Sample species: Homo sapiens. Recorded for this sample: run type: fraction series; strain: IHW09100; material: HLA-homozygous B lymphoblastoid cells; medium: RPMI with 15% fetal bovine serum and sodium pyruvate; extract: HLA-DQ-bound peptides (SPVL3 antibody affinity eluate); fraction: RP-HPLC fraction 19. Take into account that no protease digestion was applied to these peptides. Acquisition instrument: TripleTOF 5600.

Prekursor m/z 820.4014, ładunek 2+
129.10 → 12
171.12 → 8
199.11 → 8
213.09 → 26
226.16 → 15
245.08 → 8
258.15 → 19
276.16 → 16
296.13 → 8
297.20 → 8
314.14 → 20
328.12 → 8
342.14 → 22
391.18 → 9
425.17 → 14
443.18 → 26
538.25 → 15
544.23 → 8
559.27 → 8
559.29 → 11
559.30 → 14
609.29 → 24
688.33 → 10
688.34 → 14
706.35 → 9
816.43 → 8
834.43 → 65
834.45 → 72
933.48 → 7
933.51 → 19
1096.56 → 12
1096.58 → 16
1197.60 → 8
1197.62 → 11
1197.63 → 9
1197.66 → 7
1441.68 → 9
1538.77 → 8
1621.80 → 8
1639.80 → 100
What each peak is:
1639.80,precursor
834.43,y7
443.18,b4
213.09,int. PD
609.29,y5
342.14,int. PDE
314.14,b3
258.15,y2-H2O
933.51,y8
276.16,y2
538.25,y4
226.16,int. PK
425.17,b4-H2O
129.10,y1-H2O
1096.56,y9
1197.62,y10
559.29,int. PKAFD
688.33,int. PKAFDE
391.18,y3
1441.68,y12
199.11,b2
544.23,b5
245.08,int. DE
296.13,b3-H2O
297.20,int. PKA
171.12,a2
816.43,y7-H2O
1538.77,y13
Assignment: TPDETYVPKAFDEK [99%]
Modifications: none | Elemental formula: C74H110N16O26 | Calculated mass: 1638.7777 Da | Bond coverage: 11 of 13 | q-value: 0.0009 | Organism: Bos taurus | Precursor neutral mass: 1638.788 Da | Order taken from the database: P8-K9, E13-K14